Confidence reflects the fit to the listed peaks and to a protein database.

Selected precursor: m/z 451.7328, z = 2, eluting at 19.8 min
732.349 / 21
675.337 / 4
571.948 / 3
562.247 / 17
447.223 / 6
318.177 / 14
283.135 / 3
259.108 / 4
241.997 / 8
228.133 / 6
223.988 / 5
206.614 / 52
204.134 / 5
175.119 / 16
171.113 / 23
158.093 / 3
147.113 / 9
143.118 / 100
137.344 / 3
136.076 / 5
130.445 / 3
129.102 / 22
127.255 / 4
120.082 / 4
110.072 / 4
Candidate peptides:
1. GLGLDENGK [0.99]
Modified residues: none
Calculated monoisotopic mass: 901.4505 Da
Mass error: +0.6 ppm
Bonds covered: 7 of 8
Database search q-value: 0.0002
Taxon: Pyrococcus furiosus
Observed mass: 901.451 Da
Residues whose order the peaks leave open: G1-L2
Fragment annotation:
m/z 143.118: a2+
m/z 171.113: b2+
m/z 129.102: y1-H2O+
m/z 732.349: y7+
m/z 562.247: y5+
m/z 318.177: y3+
m/z 147.113: y1+
m/z 447.223: y4+
m/z 228.133: b3+
m/z 204.134: y2+
m/z 675.337: y6+

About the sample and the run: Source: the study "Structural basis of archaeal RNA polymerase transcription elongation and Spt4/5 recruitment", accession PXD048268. Organism: Pyrococcus furiosus. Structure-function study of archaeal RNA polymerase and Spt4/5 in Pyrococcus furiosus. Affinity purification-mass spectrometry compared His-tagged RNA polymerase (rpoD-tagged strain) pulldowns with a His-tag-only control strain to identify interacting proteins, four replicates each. Sample details: strain: HisOnly; material: His-tag affinity eluate from cell lysate; genotype: plasmid expressing 6xHis-tag only; treatment: pulldown bait: His-tag only (control); time: 12 hours growth; medium: half-strength SME with yeast extract, peptone, pyruvate; setting: 95 °C, anaerobic. Enzyme: trypsin. What were the spectra measured on? Q Exactive HF.